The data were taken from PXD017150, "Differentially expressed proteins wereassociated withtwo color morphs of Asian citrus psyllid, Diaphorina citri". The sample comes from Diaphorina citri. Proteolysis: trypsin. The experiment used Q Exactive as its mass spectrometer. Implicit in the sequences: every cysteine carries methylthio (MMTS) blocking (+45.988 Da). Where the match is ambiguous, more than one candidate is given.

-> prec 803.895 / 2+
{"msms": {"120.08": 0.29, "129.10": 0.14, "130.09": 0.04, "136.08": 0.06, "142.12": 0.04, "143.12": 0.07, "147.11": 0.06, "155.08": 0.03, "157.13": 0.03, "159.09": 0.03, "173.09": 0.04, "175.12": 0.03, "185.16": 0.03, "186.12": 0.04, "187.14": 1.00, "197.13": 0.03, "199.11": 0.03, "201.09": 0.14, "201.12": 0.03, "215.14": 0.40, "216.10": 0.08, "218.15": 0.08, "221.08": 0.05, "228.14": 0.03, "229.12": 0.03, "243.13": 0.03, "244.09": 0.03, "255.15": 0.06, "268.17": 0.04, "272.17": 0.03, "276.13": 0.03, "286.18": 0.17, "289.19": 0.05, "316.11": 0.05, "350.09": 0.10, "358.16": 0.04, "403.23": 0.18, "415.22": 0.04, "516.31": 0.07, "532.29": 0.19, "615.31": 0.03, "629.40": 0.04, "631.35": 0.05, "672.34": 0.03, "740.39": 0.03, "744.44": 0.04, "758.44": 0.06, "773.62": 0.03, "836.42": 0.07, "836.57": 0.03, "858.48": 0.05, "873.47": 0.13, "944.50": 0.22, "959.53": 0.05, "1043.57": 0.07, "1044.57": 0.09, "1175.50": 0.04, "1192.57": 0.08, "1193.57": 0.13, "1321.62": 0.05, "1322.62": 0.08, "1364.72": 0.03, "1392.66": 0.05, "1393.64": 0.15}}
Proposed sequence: TIAECVADELINAAK, firm
Modified residues: only the fixed ones
Elemental formula: C67H115N17O24S2
Calculated monoisotopic mass: 1605.7742 Da
Share of listed intensity explained: 62%
Bond coverage: 13 of 14
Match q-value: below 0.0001
Protein's organism: Diaphorina citri
Neutral mass: 1605.775 Da
Interpreted peaks: 187.14: a2, 215.14: b2, 944.50: y9, 403.23: y4, 286.18: b3, 129.10: y1-18, 201.09: AE internal, 873.47: y8, 350.09: AEC internal, 1192.57: y11, 218.15: y2, 516.31: y5, 1043.57: y10, 758.44: y7, 147.11: y1, 1392.66: y13, 289.19: y3, 1321.62: y12, 316.11: ADE internal, 358.16: DEL internal, 629.40: y6, 415.22: b4, 173.09: AE-28 internal, 268.17: b3-18, 130.09: y1-17, 201.12: y2-17, 197.13: b2-18, 243.13: EL internal, 228.14: IN internal
Further peaks fit a co-eluting peptide: FDGALNVDLTEFQTNLVPYPR, charge 3, m/z 803.74; its peaks: 175.12: y1, 272.17: y2, 532.29: y4, 631.35: y5, 744.44: y6, 858.48: y7, 959.53: y8, 1322.62: b12